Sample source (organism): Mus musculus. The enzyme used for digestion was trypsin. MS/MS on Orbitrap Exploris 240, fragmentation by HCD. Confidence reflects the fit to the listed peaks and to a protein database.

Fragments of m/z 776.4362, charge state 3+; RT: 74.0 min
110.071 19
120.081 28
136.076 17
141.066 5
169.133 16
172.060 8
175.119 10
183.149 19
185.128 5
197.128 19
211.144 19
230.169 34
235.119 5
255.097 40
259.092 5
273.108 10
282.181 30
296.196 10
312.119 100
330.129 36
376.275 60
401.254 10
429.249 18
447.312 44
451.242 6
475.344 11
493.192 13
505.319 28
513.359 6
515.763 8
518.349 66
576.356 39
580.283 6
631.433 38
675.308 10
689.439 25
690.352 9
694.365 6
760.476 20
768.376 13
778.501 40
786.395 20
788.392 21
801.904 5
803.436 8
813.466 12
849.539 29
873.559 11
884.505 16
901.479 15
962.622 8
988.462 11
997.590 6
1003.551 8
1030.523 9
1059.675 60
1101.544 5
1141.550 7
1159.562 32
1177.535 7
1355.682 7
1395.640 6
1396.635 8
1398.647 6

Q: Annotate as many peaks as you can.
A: 110.071 [imm(H)], 230.169 [tag ion], 235.119 [b2], 296.196 [PVV internal], 376.275 [y1], 451.242 [b8^2], 505.319 [y2], 515.763 [b9^2], 576.356 [y3], 580.283 [b10^2], 675.308 [b6], 689.439 [y4], 760.476 [y5], 788.392 [b7], 873.559 [y6], 901.479 [b8], 1030.523 [b9], 1141.550 [b10-H2O], 1159.562 [b10], 1355.682 [b12]

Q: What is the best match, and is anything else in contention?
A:
1. HPDEPVLLEEPVVLALAEK[TMT6plex] (confident)

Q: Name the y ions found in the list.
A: y1, y2, y3, y4, y5 and y6.

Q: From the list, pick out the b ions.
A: b2, b6, b7, b8, b9, b10 and b12.

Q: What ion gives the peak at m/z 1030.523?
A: m/z 1030.523 = b9; the first 9 residues (HPDEPVLLE), charge 1+.

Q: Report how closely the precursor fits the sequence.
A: The computed m/z is 776.4402; the error is therefore -5.1 ppm.